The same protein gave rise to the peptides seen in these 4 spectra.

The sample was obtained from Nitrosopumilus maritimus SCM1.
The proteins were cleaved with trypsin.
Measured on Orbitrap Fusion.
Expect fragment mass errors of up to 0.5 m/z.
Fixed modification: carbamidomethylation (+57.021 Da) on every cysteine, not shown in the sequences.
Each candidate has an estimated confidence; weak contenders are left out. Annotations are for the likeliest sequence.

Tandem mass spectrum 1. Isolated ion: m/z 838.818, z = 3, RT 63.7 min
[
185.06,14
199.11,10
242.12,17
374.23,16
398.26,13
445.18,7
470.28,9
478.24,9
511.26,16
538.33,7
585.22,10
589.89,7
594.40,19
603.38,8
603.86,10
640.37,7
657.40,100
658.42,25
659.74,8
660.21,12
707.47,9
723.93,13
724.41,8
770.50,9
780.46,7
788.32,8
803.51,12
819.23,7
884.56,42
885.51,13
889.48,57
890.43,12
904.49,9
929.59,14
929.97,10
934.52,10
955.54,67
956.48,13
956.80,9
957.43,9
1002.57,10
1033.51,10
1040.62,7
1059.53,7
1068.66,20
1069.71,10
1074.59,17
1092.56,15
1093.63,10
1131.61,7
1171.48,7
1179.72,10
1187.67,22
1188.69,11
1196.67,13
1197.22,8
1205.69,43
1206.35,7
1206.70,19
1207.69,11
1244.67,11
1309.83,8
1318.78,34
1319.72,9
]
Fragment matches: 374.23 y3, 657.40 y6, 770.50 y7, 884.56 y8, 955.54 y9, 1068.66 y10, 1196.67 y11, 1309.83 y12, 470.28 b4, 803.51 b7, 904.49 b8, 1092.56 b10, 1205.69 b11, 603.38 b11++, 1318.78 b12, 660.21 b12++, 723.93 b13++, 780.46 b14++, 929.59 b17++, 242.12 y2-H2O, 640.37 y6-NH3, 1179.72 y11-NH3, 589.89 y11-H2O++, 1074.59 b10-H2O, 1187.67 b11-H2O, 594.40 b11-H2O++, 658.42 y6 iso1, 885.51 y8 iso1, 956.48 y9 iso1, 1069.71 y10 iso1, 1093.63 b10 iso1, 1188.69 b11-H2O iso1, 1319.72 b12 iso1
Top hit: KPLMAYVTSTLIQLANIPSVNIK
Match confidence: 99%
Alternatives: none

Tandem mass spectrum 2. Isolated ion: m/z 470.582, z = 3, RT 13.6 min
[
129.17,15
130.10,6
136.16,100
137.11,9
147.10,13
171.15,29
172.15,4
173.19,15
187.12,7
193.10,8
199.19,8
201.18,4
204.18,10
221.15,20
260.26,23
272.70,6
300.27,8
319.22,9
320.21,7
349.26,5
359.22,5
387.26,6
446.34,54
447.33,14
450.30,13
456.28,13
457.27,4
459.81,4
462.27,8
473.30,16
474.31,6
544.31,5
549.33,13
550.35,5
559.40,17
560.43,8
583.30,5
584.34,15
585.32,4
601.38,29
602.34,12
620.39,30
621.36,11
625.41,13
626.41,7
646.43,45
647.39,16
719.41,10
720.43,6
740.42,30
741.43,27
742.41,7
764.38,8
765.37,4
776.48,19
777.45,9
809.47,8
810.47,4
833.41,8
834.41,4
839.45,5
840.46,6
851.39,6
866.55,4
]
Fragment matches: 147.10 y1, 260.26 y2, 446.34 y4, 559.40 y5, 646.43 y6, 809.47 y7, 866.55 y8, 359.22 b3, 473.30 b4, 544.31 b5, 272.70 b5++, 601.38 b6, 764.38 b7, 851.39 b8, 129.17 y1-H2O, 456.28 b4-NH3, 583.30 b6-H2O, 584.34 b6-NH3, 833.41 b8-H2O, 136.16 Imm-Y, 447.33 y4 iso1, 457.27 b4-NH3 iso1, 474.31 b4 iso1, 560.43 y5 iso1, 585.32 b6-NH3 iso1, 602.34 b6 iso1, 647.39 y6 iso1, 765.37 b7 iso1, 810.47 y7 iso1
Top hit: KTENAGYSIGEIK
Match confidence: 99%
Alternatives: none

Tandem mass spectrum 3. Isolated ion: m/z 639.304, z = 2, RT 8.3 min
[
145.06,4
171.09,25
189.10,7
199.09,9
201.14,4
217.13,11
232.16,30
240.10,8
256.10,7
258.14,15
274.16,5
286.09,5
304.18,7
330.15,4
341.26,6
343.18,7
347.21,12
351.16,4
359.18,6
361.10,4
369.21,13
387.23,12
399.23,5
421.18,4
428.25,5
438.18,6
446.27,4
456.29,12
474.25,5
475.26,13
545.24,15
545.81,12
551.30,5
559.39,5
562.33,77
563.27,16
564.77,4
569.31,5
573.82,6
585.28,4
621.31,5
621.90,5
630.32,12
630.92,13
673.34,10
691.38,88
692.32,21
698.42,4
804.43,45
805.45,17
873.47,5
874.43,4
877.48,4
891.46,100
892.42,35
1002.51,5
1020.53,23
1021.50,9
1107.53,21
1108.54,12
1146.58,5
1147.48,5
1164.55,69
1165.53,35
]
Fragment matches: 232.16 y2, 347.21 y3, 475.26 y4, 562.33 y5, 691.38 y6, 804.43 y7, 891.46 y8, 1020.53 y9, 1107.53 y10, 1164.55 y11, 171.09 b2, 258.14 b3, 387.23 b4, 474.25 b5, 330.15 y3-NH3, 673.34 y6-H2O, 873.47 y8-H2O, 1002.51 y9-H2O, 1146.58 y11-H2O, 573.82 y11-H2O++, 240.10 b3-H2O, 369.21 b4-H2O, 456.29 b5-H2O, 569.31 b6-H2O, 698.42 b7-H2O, 359.18 a4, 559.39 a6, 545.24 y5-NH3 or y10-H2O++, 630.32 p-H2O++, 563.27 y5 iso1, 692.32 y6 iso1, 805.45 y7 iso1, 892.42 y8 iso1, 1021.50 y9 iso1, 1108.54 y10 iso1, 1165.53 y11 iso1
Top hit: IGSESLESQDGR
Match confidence: 99%
Alternatives: none

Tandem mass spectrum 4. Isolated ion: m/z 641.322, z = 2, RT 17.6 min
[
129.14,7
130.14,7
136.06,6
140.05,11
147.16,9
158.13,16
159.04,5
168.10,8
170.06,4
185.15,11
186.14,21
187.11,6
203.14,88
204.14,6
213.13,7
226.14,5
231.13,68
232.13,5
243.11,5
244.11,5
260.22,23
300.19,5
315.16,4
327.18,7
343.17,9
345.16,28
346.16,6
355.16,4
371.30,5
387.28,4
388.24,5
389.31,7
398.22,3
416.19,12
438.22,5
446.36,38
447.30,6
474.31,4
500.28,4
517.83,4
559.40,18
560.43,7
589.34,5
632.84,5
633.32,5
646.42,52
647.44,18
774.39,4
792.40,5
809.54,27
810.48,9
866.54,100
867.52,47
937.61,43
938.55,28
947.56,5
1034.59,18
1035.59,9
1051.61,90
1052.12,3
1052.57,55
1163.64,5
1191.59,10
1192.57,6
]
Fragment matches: 147.16 y1, 260.22 y2, 389.31 y3, 446.36 y4, 559.40 y5, 646.42 y6, 809.54 y7, 866.54 y8, 937.61 y9, 1051.61 y10, 231.13 b2, 345.16 b3, 416.19 b4, 129.14 y1-H2O, 130.14 y1-NH3, 371.30 y3-H2O, 792.40 y7-NH3, 1034.59 y10-NH3, 1163.64 y11-NH3, 213.13 b2-H2O, 327.18 b3-H2O, 398.22 b4-H2O, 203.14 a2, 388.24 a4, 136.06 Imm-Y, 447.30 y4 iso1, 560.43 y5 iso1, 647.44 y6 iso1, 810.48 y7 iso1, 867.52 y8 iso1, 938.55 y9 iso1, 1035.59 y10-NH3 iso1
Top hit: TENAGYSIGEIK
Match confidence: 99%
Alternatives: none

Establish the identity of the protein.
DNA/RNA-binding protein Alba (albA, A9A323).

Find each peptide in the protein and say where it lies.
KPLMAYVTSTLIQLANIPSVNIK (14-36), KTENAGYSIGEIK (55-67), TENAGYSIGEIK (56-67), IGSESLESQDGR (68-79).

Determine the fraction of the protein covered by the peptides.
They account for 48 of the protein's 95 residues (51%).